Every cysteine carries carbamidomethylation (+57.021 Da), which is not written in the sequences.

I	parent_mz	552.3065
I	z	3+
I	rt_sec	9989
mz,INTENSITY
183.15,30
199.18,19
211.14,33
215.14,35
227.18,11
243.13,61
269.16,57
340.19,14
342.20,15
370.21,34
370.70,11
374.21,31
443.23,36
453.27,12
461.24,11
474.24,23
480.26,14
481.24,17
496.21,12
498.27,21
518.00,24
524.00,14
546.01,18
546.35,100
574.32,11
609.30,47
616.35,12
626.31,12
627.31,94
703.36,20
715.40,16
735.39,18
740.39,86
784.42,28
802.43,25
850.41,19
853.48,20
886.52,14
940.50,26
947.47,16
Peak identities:
269.16  y2 +HL
370.21  y3 +T
498.27  y4 +Q
627.31  y5 +E
740.39  y6 +L
370.70  y6^2
853.48  y7 +L
940.50  y8 +S
243.13  b2 +IE
342.20  b3 +V
715.40  b6 +PLY
802.43  b7 +S
480.26  y4-18
481.24  y4-17
609.30  y5-18
784.42  b7-18
215.14  a2
183.15  internal-PL-28
199.18  internal-LL-28
211.14  internal-PL
227.18  internal-LL
374.21  internal-PLY
461.24  internal-PLYS
496.21  internal-EQTH
574.32  internal-PLYSL
Peptide candidates:
1. IEVPLYSLLEQTHL | 99%
Calculated monoisotopic mass: 1653.8978 Da
Precursor error: -0.1 ppm
Matched intensity: 68%
Protein: Heat shock protein 105 kDa (HSPH1, Q92598)
Residues: 317-330
Taxon: Homo sapiens

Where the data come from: The biological source of the sample is Homo sapiens. Experimental condition: run type: fraction series; material: cell lysate tryptic digest; method: 2D SCX-RP UHPLC-MS/MS, long gradients; fraction: SCX 20 mM salt step. The technique used to fragment the peptides was HCD.